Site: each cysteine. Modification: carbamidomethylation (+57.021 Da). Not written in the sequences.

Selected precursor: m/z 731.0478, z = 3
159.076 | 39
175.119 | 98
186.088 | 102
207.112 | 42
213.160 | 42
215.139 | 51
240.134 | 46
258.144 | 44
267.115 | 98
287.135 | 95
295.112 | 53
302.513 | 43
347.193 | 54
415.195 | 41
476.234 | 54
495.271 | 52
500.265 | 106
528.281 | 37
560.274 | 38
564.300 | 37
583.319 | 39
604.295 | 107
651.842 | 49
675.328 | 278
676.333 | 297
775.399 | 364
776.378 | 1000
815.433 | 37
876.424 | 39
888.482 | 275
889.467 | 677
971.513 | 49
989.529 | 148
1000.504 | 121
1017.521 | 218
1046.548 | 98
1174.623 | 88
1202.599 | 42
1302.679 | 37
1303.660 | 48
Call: SKAM[Oxidation]EIVLTGQQITAQEAEK (0.99)
Modified residues: oxidation on M4 | Formula: C92H159N25O34S | Error: +0.6 ppm | Matched intensity: 88% | Bond coverage: 12 of 19 | Precursor neutral mass: 2190.122 Da
Labelled peaks: y7 (776.38), y8 (889.47), b7 (775.40), b6 (676.33), y6 (675.33), b8 (888.48), y9 (1017.52), b9 (989.53), y9-NH3 (1000.50), y5 (604.30), y9-H2O^2 (500.27), internal GQ (186.09), b10 (1046.55), internal TGQ (287.14), b11 (1174.62), y3 (347.19), y4 (476.23), b9^2 (495.27), internal LT (215.14), b9-H2O (971.51), b12^2 (651.84), y12 (1303.66), y2-H2O (258.14), internal IV (213.16), y11 (1202.60), internal TGQQ (415.20), internal TG (159.08), b12 (1302.68)

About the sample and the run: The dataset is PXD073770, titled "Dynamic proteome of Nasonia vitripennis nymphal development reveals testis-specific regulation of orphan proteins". The material is from Nasonia vitripennis. enzyme=trypsin. Analysis was carried out on Q Exactive HF.